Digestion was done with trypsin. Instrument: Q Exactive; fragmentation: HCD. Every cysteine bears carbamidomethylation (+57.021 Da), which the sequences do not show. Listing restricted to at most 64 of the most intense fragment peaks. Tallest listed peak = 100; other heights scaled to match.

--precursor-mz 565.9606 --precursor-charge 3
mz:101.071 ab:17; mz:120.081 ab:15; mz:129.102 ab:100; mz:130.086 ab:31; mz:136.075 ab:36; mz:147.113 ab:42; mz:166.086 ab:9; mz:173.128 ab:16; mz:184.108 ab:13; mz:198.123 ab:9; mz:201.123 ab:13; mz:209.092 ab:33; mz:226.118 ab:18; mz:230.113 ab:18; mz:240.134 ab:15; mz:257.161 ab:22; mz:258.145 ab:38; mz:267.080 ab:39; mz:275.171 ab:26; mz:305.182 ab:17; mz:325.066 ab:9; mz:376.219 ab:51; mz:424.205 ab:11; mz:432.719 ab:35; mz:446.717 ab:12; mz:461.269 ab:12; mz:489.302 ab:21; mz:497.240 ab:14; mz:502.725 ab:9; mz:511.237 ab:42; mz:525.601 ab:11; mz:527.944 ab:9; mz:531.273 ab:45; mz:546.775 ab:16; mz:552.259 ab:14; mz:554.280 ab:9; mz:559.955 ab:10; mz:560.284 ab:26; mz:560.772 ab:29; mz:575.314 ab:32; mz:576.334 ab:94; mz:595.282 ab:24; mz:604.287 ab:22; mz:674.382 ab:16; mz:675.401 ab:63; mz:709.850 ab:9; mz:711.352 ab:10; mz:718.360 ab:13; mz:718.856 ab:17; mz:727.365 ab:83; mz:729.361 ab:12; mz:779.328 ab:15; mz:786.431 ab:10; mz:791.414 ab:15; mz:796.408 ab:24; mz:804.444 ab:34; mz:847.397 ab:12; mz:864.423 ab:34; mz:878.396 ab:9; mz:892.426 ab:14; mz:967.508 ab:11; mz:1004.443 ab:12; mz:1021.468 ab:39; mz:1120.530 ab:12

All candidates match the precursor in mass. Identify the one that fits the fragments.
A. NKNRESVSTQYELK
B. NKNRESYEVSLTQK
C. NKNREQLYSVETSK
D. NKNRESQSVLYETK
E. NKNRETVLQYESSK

Option B.

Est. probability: 0.99
Identified fragments:
- 101.071: immonium Q
- 129.102: y1-H2O
- 130.086: y1-NH3
- 136.075: immonium Y
- 147.113: y1
- 173.128: SL-CO internal
- 201.123: SL internal
- 226.118: b2-NH3
- 230.113: TQ internal
- 257.161: y2-H2O
- 258.145: y2-NH3
- 275.171: y2
- 376.219: y3
- 446.717: b7^2+
- 489.302: y4
- 502.725: b8-NH3^2+
- 511.237: b8^2+
- 527.944: y13^3+
- 552.259: b9-NH3^2+
- 559.955: p-H2O^3+
- 560.284: p-NH3^3+
- 560.772: b9^2+
- 576.334: y5
- 595.282: b10-H2O^2+
- 604.287: b10^2+
- 675.401: y6
- 711.352: b12^2+
- 718.360: y12-H2O^2+
- 718.856: y12-NH3^2+
- 727.365: y12^2+
- 729.361: b6
- 786.431: y7-H2O
- 791.414: y13^2+
- 804.444: y7
- 892.426: b7
- 967.508: y8
- 1004.443: b8-NH3
- 1021.468: b8
- 1120.530: b9